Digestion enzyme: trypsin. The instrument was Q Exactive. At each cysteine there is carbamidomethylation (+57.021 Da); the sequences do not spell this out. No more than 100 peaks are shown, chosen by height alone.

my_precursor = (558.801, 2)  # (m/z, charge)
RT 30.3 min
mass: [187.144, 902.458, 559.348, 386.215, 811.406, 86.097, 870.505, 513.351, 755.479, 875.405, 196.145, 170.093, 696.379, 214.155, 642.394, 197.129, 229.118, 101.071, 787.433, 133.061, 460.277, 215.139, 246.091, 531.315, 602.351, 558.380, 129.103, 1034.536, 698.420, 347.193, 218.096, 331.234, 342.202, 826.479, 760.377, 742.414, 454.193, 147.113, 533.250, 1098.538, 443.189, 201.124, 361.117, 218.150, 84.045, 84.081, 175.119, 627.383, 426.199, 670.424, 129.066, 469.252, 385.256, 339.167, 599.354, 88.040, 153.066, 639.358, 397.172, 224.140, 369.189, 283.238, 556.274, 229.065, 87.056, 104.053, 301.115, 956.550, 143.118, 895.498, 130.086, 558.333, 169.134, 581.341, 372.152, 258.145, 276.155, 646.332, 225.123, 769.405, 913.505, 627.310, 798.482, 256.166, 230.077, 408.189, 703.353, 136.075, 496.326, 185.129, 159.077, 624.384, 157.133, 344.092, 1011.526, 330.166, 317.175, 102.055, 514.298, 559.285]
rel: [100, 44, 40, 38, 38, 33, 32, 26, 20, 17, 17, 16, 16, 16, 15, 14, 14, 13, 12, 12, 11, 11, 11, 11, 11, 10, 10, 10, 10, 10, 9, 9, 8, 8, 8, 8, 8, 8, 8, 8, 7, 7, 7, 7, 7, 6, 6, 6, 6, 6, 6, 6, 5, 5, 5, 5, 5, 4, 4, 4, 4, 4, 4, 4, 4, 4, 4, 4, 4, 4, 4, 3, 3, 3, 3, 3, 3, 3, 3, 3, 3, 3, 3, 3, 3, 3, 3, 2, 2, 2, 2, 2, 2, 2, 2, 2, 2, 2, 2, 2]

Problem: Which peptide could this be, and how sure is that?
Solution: TIDGQAALAEK
Confidence: 99%
Also possible: nothing close

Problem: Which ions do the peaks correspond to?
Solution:
147.113 y1 +K
276.155 y2 +E
347.193 y3 +A
460.277 y4 +L
531.315 y5 +A
602.351 y6 +A
787.433 y8 +GQ
902.458 y9 +D
215.139 b2 +TI
330.166 b3 +D
129.103 y1-H2O
130.086 y1-NH3
258.145 y2-H2O
197.129 b2-H2O
187.144 a2
256.166 internal AAL
301.115 internal DGQ
372.152 internal DGQA
84.045 E-H2O immonium
84.081 K-NH3 immonium
86.097 L/I immonium
88.040 D immonium
101.071 Q immonium
102.055 E immonium